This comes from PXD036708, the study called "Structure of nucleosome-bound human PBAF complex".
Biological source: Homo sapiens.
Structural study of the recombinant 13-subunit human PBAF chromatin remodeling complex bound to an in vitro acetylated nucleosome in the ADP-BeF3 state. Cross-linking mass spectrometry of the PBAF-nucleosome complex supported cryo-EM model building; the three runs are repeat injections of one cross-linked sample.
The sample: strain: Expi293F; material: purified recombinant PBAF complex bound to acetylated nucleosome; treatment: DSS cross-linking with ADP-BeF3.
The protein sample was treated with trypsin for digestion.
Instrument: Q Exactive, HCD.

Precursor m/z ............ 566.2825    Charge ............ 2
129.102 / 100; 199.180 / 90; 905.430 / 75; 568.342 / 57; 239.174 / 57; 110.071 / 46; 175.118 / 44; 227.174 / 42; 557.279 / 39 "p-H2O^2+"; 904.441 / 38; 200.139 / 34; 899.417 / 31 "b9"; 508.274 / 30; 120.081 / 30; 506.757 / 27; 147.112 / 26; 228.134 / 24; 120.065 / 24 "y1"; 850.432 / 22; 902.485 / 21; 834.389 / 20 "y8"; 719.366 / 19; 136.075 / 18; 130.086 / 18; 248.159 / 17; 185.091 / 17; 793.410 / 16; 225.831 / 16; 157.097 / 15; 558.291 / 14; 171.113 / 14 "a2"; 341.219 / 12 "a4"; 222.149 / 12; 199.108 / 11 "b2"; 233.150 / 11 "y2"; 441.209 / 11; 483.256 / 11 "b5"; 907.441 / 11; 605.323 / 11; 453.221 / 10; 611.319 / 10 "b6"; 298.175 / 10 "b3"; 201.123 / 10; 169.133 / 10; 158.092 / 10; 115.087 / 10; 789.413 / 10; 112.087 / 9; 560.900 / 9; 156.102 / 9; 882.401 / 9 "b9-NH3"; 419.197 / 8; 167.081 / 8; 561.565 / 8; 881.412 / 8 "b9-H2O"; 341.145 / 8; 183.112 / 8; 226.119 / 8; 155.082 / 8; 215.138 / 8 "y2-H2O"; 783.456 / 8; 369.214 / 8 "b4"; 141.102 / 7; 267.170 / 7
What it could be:
  TPVANQSSNLT | 90%
Formula: C46H78N14O19
Theoretical neutral mass: 1130.5568 Da
Cleavages seen: 7 of 10
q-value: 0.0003
Source protein: AT-rich interactive domain-containing protein 2 (ARID2, Q68CP9)
Measured neutral mass: 1130.550 Da
Peptide ends: one end was not made by the enzyme
Order not fixed by the main ion series: T1-P2, S7-N9